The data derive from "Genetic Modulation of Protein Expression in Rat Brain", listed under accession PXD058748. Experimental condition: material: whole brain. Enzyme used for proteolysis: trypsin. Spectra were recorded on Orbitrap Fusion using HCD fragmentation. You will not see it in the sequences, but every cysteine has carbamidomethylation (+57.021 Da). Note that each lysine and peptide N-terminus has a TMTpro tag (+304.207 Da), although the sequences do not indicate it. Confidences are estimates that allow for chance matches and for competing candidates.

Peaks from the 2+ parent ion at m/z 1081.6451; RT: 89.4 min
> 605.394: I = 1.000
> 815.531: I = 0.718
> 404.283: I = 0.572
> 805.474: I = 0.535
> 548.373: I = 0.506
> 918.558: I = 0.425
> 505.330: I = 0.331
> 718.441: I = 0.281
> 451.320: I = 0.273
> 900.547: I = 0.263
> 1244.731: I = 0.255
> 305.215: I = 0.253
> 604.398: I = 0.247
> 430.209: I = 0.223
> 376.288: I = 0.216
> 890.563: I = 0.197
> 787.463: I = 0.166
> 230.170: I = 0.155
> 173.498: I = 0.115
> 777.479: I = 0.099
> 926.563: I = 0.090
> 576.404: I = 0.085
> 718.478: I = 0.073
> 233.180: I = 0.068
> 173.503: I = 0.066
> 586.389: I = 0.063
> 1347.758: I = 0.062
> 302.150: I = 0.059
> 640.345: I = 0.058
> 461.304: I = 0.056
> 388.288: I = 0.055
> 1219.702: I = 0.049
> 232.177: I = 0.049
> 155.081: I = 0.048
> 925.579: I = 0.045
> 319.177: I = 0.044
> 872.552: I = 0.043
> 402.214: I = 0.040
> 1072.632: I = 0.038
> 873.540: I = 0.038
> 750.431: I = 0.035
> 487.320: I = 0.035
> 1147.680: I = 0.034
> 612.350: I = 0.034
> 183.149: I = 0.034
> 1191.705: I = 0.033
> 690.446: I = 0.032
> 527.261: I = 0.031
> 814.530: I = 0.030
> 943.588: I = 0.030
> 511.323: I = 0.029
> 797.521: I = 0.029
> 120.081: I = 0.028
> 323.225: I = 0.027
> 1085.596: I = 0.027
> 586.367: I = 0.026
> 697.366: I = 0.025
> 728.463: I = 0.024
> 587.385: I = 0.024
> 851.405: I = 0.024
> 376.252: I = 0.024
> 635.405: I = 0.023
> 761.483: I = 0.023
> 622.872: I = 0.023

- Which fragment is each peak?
  120.081: imm(F) | 155.081: PG internal | 302.150: PGF internal | 305.215: intact tag | 376.288: a1 | 404.283: b1 | 430.209: PGFQ internal | 451.320: y1 | 487.320: b2-H2O | 505.330: b2 | 527.261: PGFQP internal | 548.373: y2 | 576.404: a3 | 586.389: b3-H2O | 587.385: y3-H2O | 604.398: b3 | 605.394: y3 | 622.872: y9 2+ | 640.345: PGFQPI internal | 690.446: a4 | 718.441: b4 | 718.478: y4 | 777.479: a5 | 787.463: b5-H2O | 805.474: b5 | 815.531: y5 | 890.563: a6 | 900.547: b6-H2O | 918.558: b6 | 926.563: y6-NH3 | 943.588: y6 | 1072.632: b8 | 1147.680: y8 | 1191.705: a9 | 1219.702: b9 | 1244.731: y9 | 1347.758: b10

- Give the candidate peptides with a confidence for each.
  * VTVNSLPGFQPIGPK, probability 99%

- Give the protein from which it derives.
  Purkinje cell protein 2 (Pcp2, A0A8I5ZW35), residues 118 to 132.